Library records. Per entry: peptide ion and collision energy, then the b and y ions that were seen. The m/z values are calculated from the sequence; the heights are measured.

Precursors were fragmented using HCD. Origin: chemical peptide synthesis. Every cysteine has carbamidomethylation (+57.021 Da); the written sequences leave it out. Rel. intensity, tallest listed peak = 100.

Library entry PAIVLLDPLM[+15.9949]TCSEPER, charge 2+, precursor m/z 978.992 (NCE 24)
<169.097, 16> b2
<175.119, 4> y1
<282.181, 44> b3
<381.250, 57> b4
<401.214, 22> y3
<494.334, 65> b5
<530.257, 3> y4
<607.418, 48> b6
<617.289, 3> y5
<618.273, 5> y10++
<675.787, 2> y11++
<722.445, 71> b7
<732.329, 1> y12++
<777.320, 4> y6
<788.871, 4> y13++
<838.405, 6> y14++
<878.367, 7> y7
<894.947, 3> y15++
<932.582, 3> b9
<1025.403, 6> y8
<1079.617, 3> b10
<1138.487, 3> y9
<1235.539, 100> y10
<1350.566, 69> y11
<1463.651, 40> y12
<1556.770, 6> b14
<1576.734, 25> y13
<1675.803, 9> y14

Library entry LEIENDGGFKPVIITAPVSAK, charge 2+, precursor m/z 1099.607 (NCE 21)
<147.113, 2> y1
<218.150, 5> y2
<243.134, 8> b2
<305.182, 23> y3
<356.218, 5> b3
<501.303, 100> y5
<572.340, 18> y6
<673.388, 29> y7
<714.330, 51> b6
<742.945, 26> y15++
<786.472, 30> y8
<849.459, 7> b16++
<857.480, 26> y17++
<899.556, 11> y9
<922.002, 24> y18++
<975.442, 28> b9
<978.544, 43> y19++
<1095.677, 87> y11
<1103.537, 39> b10
<1223.772, 22> y12
<1299.658, 8> b12
<1412.742, 11> b13
<1525.826, 11> b14
<1599.911, 7> y16
<1626.874, 8> b15
<1697.911, 33> b16
<1894.032, 8> b18

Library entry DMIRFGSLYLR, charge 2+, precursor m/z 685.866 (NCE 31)
<175.119, 27> y1
<247.075, 12> b2
<288.203, 2> y2
<332.168, 1> b5++
<360.159, 3> b3
<404.195, 1> b7++
<451.266, 2> y3
<460.737, 1> b8++
<506.290, 2> y8++
<516.260, 6> b4
<542.268, 1> b9++
<562.832, 4> y9++
<564.350, 1> y4
<598.810, 1> b10++
<628.353, 100> y10++
<651.382, 2> y5
<708.404, 10> y6
<720.350, 1> b6
<807.382, 2> b7
<855.472, 12> y7
<920.466, 6> b8
<1083.529, 8> b9
<1196.613, 6> b10

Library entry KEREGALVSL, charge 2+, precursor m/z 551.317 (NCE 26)
<132.102, 8> y1
<219.134, 56> y2
<318.202, 6> y3
<336.177, 1> b6++
<392.719, 19> b7++
<414.246, 1> b3
<442.253, 100> b8++
<485.769, 52> b9++
<600.310, 1> b5
<671.347, 6> b6
<784.431, 28> b7
<844.489, 3> y8
<883.500, 56> b8
<970.532, 5> b9
<973.531, 6> y9

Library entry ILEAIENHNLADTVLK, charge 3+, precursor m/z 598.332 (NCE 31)
<147.113, 28> y1
<227.175, 47> b2
<260.197, 21> y2
<356.218, 6> b3
<359.265, 5> y3
<427.255, 6> b4
<460.313, 11> y4
<505.785, 5> y9++
<562.807, 13> y10++
<627.328, 16> y11++
<646.377, 10> y6
<683.870, 22> y12++
<717.865, 7> b13++
<719.388, 46> y13++
<767.399, 8> b14++
<783.425, 5> b7
<783.910, 100> y14++
<840.452, 48> y15++
<873.504, 12> y8
<1010.563, 7> y9
<1124.606, 6> y10
<1253.648, 6> y11

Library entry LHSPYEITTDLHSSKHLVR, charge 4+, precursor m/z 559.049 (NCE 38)
<175.119, 32> y1
<251.150, 99> b2
<262.669, 14> y4++
<274.187, 12> y2
<321.854, 2> y8+++
<338.182, 54> b3
<364.174, 4> b6++
<370.232, 1> y6++
<387.271, 23> y3
<413.748, 8> y7++
<431.574, 1> y11+++
<435.235, 4> b4
<471.240, 2> b8++
<482.278, 47> y8++
<524.330, 32> y4
<538.820, 28> y9++
<596.333, 18> y10++
<598.298, 21> b5
<646.857, 29> y11++
<652.425, 10> y5
<697.381, 43> y12++
<727.341, 38> b6
<739.457, 33> y6
<753.923, 10> y13++
<818.444, 5> y14++
<826.489, 100> y7
<840.425, 7> b7
<899.976, 5> y15++
<963.548, 35> y8
<1076.632, 6> y9
<1191.659, 6> y10
<1292.707, 4> y11

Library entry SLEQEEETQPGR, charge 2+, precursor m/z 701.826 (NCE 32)
<175.119, 7> y1
<201.123, 35> b2
<232.140, 5> y2
<329.193, 100> y3
<330.166, 9> b3
<457.252, 16> y4
<458.225, 4> b4
<537.247, 2> y9++
<558.299, 29> y5
<587.267, 5> b5
<601.768, 1> y10++
<658.310, 1> y11++
<687.342, 27> y6
<716.310, 2> b6
<816.385, 41> y7
<845.352, 1> b7
<945.427, 42> y8
<1073.486, 24> y9
<1202.528, 17> y10

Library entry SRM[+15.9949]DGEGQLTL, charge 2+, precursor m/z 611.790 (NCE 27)
<132.102, 8> y1
<233.150, 96> y2
<244.140, 3> b2
<346.234, 9> y3
<346.637, 1> b6++
<375.148, 3> b7++
<391.176, 1> b3
<439.177, 45> b8++
<474.292, 1> y4
<495.719, 56> b9++
<506.203, 8> b4
<531.314, 1> y5
<546.243, 93> b10++
<563.224, 4> b5
<692.267, 24> b6
<749.288, 11> b7
<877.347, 100> b8
<979.440, 1> y9
<990.431, 98> b9
<1091.479, 9> b10

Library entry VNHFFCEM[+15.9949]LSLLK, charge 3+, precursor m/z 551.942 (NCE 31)
<147.113, 86> y1
<214.119, 10> b2
<260.197, 75> y2
<351.178, 61> b3
<360.720, 8> y6++
<373.281, 19> y3
<403.176, 7> b6++
<460.313, 88> y4
<467.697, 16> b7++
<498.246, 53> b4
<505.256, 19> y8++
<541.215, 18> b8++
<573.397, 100> y5
<641.273, 8> b10++
<645.314, 71> b5
<720.432, 71> y6
<777.876, 9> y12++
<805.345, 31> b6
<849.475, 37> y7
<934.388, 37> b7
<1009.506, 12> y8
<1081.423, 11> b8

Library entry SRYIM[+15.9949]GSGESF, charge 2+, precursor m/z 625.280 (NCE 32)
<166.086, 94> y1
<244.140, 9> b2
<253.118, 100> y2
<334.165, 2> b5++
<362.676, 2> b6++
<406.192, 2> b7++
<407.204, 8> b3
<434.703, 4> b8++
<439.182, 1> y4
<499.224, 4> b9++
<520.288, 28> b4
<526.214, 1> y5
<542.740, 3> b10++
<583.236, 3> y6
<667.323, 39> b5
<724.345, 13> b6
<811.377, 30> b7
<843.355, 1> y8
<868.398, 33> b8
<997.441, 71> b9
<1084.473, 20> b10

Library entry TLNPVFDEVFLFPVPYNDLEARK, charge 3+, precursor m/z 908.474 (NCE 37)
<147.113, 1> y1
<215.139, 56> b2
<303.214, 2> y2
<329.182, 17> b3
<374.251, 27> y3
<426.235, 4> b4
<503.294, 8> y4
<504.759, 2> y8++
<525.303, 3> b5
<553.285, 33> y9++
<616.378, 32> y5
<651.346, 4> y11++
<672.372, 2> b6
<724.880, 3> y12++
<731.405, 8> y6
<845.448, 20> y7
<916.441, 7> b8
<1008.511, 14> y8
<1015.509, 4> b9
<1105.564, 100> y9
<1162.578, 3> b10
<1204.632, 9> y10
<1301.685, 97> y11
<1448.753, 31> y12
<1561.837, 9> y13
<1708.906, 8> y14